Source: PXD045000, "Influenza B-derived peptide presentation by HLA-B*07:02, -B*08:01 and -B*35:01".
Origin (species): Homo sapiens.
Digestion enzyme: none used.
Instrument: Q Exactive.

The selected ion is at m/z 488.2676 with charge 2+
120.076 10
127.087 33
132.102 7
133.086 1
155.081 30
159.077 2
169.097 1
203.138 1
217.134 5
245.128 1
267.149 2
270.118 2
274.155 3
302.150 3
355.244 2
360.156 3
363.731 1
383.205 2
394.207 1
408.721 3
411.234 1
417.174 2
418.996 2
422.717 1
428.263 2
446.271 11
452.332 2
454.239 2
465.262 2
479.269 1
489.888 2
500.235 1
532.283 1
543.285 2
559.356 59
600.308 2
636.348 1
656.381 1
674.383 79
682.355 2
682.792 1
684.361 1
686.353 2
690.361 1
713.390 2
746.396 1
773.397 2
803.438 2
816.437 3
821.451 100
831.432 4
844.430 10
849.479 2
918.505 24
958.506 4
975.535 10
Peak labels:
132.10,y1
203.14,y2
446.27,y4
559.36,y5
674.38,y6
821.45,y7
411.23,y7^2
918.51,y8
155.08,b2
302.15,b3
417.17,b4
773.40,b7
844.43,b8
422.72,b8^2
428.26,y4-H2O
803.44,y7-H2O
127.09,a2
274.16,a3
816.44,a8
159.08,int. SA
217.13,int. PF-CO
245.13,int. PF
360.16,int. PFD
532.28,int. FDLR
Candidates, best first:
- GPFDLRSAL 99%
Elemental formula: C44H70N12O13; Precursor mass error: +2.2 ppm; Matched intensity: 84%; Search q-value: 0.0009; Protein: Transmembrane protein 223 (TMEM223, A0PJW6); Position in protein: 85-93; Protein's organism: Homo sapiens; Neutral mass: 974.521 Da